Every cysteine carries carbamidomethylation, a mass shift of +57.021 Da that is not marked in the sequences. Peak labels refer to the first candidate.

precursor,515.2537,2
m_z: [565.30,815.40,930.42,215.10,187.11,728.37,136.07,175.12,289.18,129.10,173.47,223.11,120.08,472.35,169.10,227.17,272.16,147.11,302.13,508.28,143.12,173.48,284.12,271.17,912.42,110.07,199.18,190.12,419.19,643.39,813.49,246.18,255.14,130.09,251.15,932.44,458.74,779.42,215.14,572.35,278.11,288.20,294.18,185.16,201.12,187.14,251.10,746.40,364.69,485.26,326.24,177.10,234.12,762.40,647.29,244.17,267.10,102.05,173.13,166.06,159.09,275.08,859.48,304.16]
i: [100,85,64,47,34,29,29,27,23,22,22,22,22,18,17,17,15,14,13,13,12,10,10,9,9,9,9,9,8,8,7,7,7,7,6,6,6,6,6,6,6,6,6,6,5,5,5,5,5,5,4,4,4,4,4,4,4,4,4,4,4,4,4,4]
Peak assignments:
m/z 175.12: y1
m/z 288.20: y2
m/z 508.28: y4
m/z 565.30: y5
m/z 728.37: y6
m/z 364.69: y6++
m/z 815.40: y7
m/z 930.42: y8
m/z 215.10: b2
m/z 302.13: b3
m/z 271.17: y2-NH3
m/z 912.42: y8-H2O
m/z 284.12: b3-H2O
m/z 187.11: a2
m/z 223.11: int. SY-CO
m/z 251.10: int. SY
m/z 278.11: int. YGG
m/z 136.07: immonium Y
Putative peptide: VDSYGGYLR
Confidence in the match: very high
Modified residues: none
Intensity explained: 57%
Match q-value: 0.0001
Stretches of unproven order: G6-Y7

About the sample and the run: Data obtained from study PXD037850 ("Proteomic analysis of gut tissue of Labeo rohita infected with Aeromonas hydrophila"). The sample was obtained from Labeo rohita. Conditions of this sample: material: intestine tissue; treatment: vehicle (PBS injection); time: 48 hours post infection. Digest: trypsin. Spectra from Orbitrap Fusion, fragmentation method HCD.